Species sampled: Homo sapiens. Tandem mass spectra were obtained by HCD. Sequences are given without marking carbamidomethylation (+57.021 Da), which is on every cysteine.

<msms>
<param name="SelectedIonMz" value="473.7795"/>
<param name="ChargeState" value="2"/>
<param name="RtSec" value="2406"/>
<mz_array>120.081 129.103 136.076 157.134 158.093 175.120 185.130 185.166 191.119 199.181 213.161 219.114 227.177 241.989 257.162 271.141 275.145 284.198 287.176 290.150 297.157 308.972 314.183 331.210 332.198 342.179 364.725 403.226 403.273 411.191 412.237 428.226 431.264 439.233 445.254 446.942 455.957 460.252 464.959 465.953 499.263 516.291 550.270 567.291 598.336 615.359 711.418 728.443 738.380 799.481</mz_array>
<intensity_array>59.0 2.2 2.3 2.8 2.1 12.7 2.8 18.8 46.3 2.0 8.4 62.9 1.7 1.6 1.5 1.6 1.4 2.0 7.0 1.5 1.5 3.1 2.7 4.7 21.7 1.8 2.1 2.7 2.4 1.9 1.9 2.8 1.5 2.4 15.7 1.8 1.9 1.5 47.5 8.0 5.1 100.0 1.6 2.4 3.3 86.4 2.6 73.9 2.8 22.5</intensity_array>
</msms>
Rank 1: FALVANGVR [confident]
Calculated mass: 945.5396 Da | Mass error: +5.1 ppm | Matched intensity: 85% | Bonds covered: 7 of 8 | Measured neutral mass: 945.544 Da | Stretches of unproven order: G7-V8
Fragment ions: 120.081 (imm(F)), 157.134 (AL-CO internal), 158.093 (y1-NH3), 175.120 (y1), 185.130 (AL internal), 185.166 (LV-CO internal), 191.119 (a2), 213.161 (LV internal), 219.114 (b2), 257.162 (y2-NH3), 271.141 (NGV internal), 284.198 (ALV internal), 331.210 (y3), 332.198 (b3), 342.179 (VANG internal), 364.725 (y7 2+), 403.273 (a4), 428.226 (y4-NH3), 431.264 (b4), 445.254 (y4), 499.263 (y5-NH3), 516.291 (y5), 598.336 (b6-H2O), 615.359 (y6), 711.418 (y7-NH3), 728.443 (y7), 799.481 (y8)